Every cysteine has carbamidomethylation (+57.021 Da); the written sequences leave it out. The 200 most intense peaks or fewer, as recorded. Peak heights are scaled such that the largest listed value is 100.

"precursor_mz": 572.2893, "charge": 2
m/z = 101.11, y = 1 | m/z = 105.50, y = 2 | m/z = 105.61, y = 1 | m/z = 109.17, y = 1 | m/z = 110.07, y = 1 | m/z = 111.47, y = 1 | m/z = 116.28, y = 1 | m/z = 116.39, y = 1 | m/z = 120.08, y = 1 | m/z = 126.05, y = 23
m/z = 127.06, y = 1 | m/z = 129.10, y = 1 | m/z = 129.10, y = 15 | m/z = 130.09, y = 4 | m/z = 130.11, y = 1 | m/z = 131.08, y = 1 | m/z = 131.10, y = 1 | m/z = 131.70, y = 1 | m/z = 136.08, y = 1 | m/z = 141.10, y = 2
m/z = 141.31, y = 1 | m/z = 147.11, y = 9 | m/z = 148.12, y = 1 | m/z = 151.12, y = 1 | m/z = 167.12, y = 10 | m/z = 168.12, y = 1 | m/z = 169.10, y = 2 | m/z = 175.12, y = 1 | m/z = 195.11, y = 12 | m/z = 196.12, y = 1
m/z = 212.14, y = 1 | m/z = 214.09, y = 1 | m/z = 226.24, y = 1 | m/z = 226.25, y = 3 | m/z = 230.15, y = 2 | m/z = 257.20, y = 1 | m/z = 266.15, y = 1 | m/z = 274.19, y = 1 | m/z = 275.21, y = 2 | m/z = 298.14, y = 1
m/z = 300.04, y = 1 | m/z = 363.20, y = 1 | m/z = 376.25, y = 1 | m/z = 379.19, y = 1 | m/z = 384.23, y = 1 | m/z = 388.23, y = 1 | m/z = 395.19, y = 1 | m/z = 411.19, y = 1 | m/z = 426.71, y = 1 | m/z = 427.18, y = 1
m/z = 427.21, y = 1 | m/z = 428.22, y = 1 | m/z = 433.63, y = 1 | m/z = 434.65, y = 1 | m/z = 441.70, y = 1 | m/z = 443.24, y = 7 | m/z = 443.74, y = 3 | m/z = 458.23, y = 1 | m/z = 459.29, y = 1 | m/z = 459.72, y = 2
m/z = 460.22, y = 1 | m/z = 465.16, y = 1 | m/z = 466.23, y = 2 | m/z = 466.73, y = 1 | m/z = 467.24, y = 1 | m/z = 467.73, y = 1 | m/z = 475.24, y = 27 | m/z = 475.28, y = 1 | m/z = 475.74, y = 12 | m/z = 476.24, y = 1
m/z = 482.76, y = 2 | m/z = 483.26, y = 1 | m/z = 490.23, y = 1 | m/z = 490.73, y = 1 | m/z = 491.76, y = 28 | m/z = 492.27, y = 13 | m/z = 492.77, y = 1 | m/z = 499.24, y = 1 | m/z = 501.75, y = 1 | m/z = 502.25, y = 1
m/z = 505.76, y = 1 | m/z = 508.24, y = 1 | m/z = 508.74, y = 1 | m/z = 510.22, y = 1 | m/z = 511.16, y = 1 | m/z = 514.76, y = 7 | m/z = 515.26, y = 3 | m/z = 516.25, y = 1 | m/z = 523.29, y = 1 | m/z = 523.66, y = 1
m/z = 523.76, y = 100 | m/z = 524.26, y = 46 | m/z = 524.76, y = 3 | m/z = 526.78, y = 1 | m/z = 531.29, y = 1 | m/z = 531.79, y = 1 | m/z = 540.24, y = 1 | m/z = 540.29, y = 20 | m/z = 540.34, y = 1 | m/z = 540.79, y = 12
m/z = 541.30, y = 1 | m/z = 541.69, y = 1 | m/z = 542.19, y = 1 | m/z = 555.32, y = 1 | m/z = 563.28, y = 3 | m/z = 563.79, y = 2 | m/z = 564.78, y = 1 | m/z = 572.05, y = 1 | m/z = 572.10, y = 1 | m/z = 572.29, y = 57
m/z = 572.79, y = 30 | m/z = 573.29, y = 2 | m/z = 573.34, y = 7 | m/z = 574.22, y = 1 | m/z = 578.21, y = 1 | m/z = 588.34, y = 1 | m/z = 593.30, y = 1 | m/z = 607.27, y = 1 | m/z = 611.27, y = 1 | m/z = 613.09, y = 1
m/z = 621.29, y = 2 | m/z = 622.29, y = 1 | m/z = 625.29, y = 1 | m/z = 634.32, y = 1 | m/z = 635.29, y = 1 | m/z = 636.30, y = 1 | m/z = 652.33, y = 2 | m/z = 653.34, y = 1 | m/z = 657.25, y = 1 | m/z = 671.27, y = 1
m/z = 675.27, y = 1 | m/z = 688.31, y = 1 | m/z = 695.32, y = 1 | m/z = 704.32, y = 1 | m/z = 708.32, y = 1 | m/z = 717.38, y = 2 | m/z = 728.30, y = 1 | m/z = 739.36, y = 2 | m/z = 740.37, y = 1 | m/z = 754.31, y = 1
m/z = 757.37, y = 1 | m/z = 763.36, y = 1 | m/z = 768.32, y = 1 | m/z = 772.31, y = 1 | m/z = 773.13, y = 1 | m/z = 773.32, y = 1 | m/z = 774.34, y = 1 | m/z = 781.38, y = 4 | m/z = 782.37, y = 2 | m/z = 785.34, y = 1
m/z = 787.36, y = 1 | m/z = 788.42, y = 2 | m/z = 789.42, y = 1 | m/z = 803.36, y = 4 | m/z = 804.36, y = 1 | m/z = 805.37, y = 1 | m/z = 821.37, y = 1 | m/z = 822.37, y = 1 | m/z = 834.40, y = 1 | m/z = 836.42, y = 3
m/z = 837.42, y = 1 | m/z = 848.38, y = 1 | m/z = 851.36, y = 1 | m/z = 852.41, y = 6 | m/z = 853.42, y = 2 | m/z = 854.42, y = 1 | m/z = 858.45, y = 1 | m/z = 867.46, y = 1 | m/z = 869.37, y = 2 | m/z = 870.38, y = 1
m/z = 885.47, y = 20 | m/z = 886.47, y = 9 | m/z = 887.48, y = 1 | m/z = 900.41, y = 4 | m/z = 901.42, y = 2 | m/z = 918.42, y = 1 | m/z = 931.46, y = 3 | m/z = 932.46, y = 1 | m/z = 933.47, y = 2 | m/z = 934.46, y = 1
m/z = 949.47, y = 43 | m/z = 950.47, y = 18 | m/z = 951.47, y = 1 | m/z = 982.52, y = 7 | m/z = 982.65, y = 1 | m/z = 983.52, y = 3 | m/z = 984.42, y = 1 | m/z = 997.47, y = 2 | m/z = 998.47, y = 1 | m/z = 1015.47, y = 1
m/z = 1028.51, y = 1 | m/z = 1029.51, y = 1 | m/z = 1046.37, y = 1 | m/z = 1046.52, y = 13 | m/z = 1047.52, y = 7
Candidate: PPPAEEM[Oxidation]TKK (99%)
Elemental formula: C49H82N12O17S; Error: -0.1 ppm; Share of listed intensity explained: 86%; Bonds covered: 9 of 9; Neutral mass: 1142.564 Da; Cleavage: one end was not made by the enzyme; Order not shown by the fragments: none
Assignments:
| m/z | ion |
|---|---|
| 147.11 | y1 |
| 275.21 | y2 |
| 376.25 | y3 |
| 523.29 | y4 |
| 652.33 | y5 |
| 781.38 | y6 |
| 852.41 | y7 |
| 426.71 | y7^2 |
| 949.47 | y8 |
| 475.24 | y8^2 |
| 1046.52 | y9 |
| 523.76 | y9^2 |
| 195.11 | b2 |
| 363.20 | b4 |
| 621.29 | b6 |
| 768.32 | b7 |
| 869.37 | b8 |
| 997.47 | b9 |
| 499.24 | b9^2 |
| 129.10 | y1-18 |
| 130.09 | y1-17 |
| 257.20 | y2-18 |
| 459.29 | y4-64 |
| 588.34 | y5-64 |
| 634.32 | y5-18 |
| 717.38 | y6-64 |
| 763.36 | y6-18 |
| 788.42 | y7-64 |
| 834.40 | y7-18 |
| 885.47 | y8-64 |
| 931.46 | y8-18 |
| 443.24 | y8-64^2 |
| 466.23 | y8-18^2 |
| 982.52 | y9-64 |
| 1028.51 | y9-18 |
| 491.76 | y9-64^2 |
| 514.76 | y9-18^2 |
| 704.32 | b7-64 |
| 805.37 | b8-64 |
| 851.36 | b8-18 |
| 933.47 | b9-64 |
| 490.23 | b9-18^2 |
| 167.12 | a2 |
| 593.30 | a6 |
| 540.29 | p-64^2 |
| 563.28 | p-18^2 |
| 572.29 | p^2 |
| 141.10 | internal-PA-28 |
| 169.10 | internal-PA |
| 212.14 | internal-TK-18 |
| 230.15 | internal-TK |
| 266.15 | internal-PPA |
| 298.14 | internal-PAE |
| 395.19 | internal-PPAE |
| 427.18 | internal-PAEE |
| 574.22 | internal-PAEEM[Oxidation] |
| 671.27 | internal-PPAEEM[Oxidation] |
| 675.27 | internal-PAEEM[Oxidation]T |
| 101.11 | immonium K |
| 130.11 | y1-18 isotope |
| 148.12 | y1 isotope |
| 168.12 | a2 isotope |
| 196.12 | b2 isotope |
| 427.21 | y7^2 isotope |
| 443.74 | y8-64^2 isotope |
| 466.73 | y8-18^2 isotope |
| 467.24 | y8-18^2 2nd isotope |
| 467.73 | y8-18^2 3rd isotope |
| 475.74 | y8^2 isotope |
| 476.24 | y8^2 2nd isotope |
| 490.73 | b9-18^2 isotope |
| 492.27 | y9-64^2 isotope |
| 492.77 | y9-64^2 2nd isotope |
| 515.26 | y9-18^2 isotope |
| 524.26 | y9^2 isotope |
| 524.76 | y9^2 2nd isotope |
| 540.79 | p-64^2 isotope |
| 541.30 | p-64^2 2nd isotope |
| 563.79 | p-18^2 isotope |
| 572.79 | p^2 isotope |
| 573.29 | p^2 2nd isotope |
| 622.29 | b6 isotope |
| 653.34 | y5 isotope |
| 782.37 | y6 isotope |
| 789.42 | y7-64 isotope |
| 853.42 | y7 isotope |
| 854.42 | y7 2nd isotope |
| 870.38 | b8 isotope |
| 886.47 | y8-64 isotope |
| 887.48 | y8-64 2nd isotope |
| 932.46 | y8-18 isotope |
| 950.47 | y8 isotope |
| 951.47 | y8 2nd isotope |
| 983.52 | y9-64 isotope |
| 998.47 | b9 isotope |
| 1029.51 | y9-18 isotope |
| 1047.52 | y9 isotope |

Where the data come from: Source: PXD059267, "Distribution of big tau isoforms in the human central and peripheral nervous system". Sample from Homo sapiens. Protein digestion was performed with trypsin. Measured on Orbitrap Exploris 480 (HCD).